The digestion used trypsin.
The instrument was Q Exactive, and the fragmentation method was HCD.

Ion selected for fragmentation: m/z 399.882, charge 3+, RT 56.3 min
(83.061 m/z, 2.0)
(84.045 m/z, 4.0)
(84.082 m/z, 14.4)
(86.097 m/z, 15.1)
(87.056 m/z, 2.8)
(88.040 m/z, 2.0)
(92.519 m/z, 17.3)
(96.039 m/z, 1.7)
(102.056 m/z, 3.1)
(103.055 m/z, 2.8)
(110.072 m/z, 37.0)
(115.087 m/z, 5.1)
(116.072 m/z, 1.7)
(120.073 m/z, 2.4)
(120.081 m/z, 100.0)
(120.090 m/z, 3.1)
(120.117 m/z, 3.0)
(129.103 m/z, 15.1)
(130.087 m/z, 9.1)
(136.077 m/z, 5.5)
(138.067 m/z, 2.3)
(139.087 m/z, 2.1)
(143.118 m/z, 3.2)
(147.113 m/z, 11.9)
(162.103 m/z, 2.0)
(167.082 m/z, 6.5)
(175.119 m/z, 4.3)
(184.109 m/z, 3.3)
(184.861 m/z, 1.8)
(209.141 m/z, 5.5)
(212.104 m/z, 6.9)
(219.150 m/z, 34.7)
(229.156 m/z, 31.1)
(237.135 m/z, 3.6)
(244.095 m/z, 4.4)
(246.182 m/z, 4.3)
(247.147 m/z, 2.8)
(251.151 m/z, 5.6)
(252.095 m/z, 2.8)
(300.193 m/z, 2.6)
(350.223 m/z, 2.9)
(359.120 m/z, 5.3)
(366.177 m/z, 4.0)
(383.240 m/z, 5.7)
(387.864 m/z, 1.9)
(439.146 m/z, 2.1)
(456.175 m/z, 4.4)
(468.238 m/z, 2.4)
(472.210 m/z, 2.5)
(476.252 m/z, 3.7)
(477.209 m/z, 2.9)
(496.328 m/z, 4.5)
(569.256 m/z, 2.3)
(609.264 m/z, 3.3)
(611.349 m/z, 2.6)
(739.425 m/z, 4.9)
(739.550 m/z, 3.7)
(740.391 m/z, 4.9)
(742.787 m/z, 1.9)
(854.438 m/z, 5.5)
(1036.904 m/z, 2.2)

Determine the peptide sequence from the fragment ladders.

Converting the precursor at m/z 399.882 (3+) to neutral mass gives 1196.624 Da.

Reading the y ions from the C-terminus, with water plus a proton (19.018) as the start:
y1 147.113: +128.095 = K
y2 246.182: +99.069 = V
y3 383.240: +137.058 = H
y4 496.328: +113.088 = L/I
y5 611.349: +115.021 = D
y6 740.391: +129.042 = E
y7 854.438: +114.047 = N
Remainder from the last y ion to MH+: 343.19 = residues left unassigned

That gives [343.19]NEDLHVK; these steps do not settle the rest. Read L as L or I.

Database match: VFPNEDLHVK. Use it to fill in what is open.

343.19 = VFP (calculated 343.190)
Whole peptide: calculated 1196.619 Da, measured 1196.624.

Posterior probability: 99%
Labelled peaks: 84.045 -> imm(E-H2O); 84.082 -> imm(K-NH3); 86.097 -> imm(L/I); 87.056 -> imm(N); 88.040 -> imm(D); 102.056 -> imm(E); 110.072 -> imm(H); 120.081 -> imm(F); 129.103 -> y1-H2O; 130.087 -> y1-NH3; 147.113 -> y1; 184.109 -> int. PN-CO; 209.141 -> int. HV-CO; 212.104 -> int. PN; 219.150 -> a2; 229.156 -> y2-NH3; 237.135 -> int. HV; 244.095 -> int. NE; 246.182 -> y2; 247.147 -> b2; 251.151 -> int. LH; 350.223 -> int. LHV; 359.120 -> int. NED; 366.177 -> int. DLH; 383.240 -> y3; 456.175 -> int. PNED; 476.252 -> y8++; 496.328 -> y4; 569.256 -> int. PNEDL; 611.349 -> y5; 740.391 -> y6; 854.438 -> y7